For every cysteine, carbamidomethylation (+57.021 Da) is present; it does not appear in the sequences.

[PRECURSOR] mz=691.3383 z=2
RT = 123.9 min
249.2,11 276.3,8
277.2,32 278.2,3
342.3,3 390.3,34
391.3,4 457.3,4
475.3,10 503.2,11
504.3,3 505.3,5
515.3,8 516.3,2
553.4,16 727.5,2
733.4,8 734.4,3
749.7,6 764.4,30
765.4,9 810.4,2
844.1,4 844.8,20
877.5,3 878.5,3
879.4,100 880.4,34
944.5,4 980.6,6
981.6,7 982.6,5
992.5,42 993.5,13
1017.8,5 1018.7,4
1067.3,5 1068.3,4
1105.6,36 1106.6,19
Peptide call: FELLDDPFETR
Assignment confidence: about even, 50%
Alternatives: FELIDDPFETR, about even, 50%
Leucine and isoleucine cannot be told apart here.
Observed mass: 1380.662 Da
Ion assignments for the first candidate: 249.2 = a2; 276.3 = y2; 277.2 = b2; 390.3 = b3; 391.3 = b3 isotope; 475.3 = a4; 503.2 = b4; 504.3 = b4 isotope; 553.4 = y9++; 733.4 = b6; 734.4 = b6 isotope; 764.4 = y6; 765.4 = y6 isotope; 879.4 = y7; 880.4 = y7 isotope; 992.5 = y8; 993.5 = y8 isotope; 1105.6 = y9; 1106.6 = b9

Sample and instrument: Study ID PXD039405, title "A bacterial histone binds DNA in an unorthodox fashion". Sample conditions: organism: Bdellovibrio bacteriovorus; material: cells; extract: sucrose gradient top fraction (soluble cytosolic proteins); method: LTQ Orbitrap Velos, CID, 120 min stepped gradient. Peptides were generated by digestion with trypsin. Fragmentation used: CID. Fragments were measured at unit resolution, so match them within 0.5 m/z.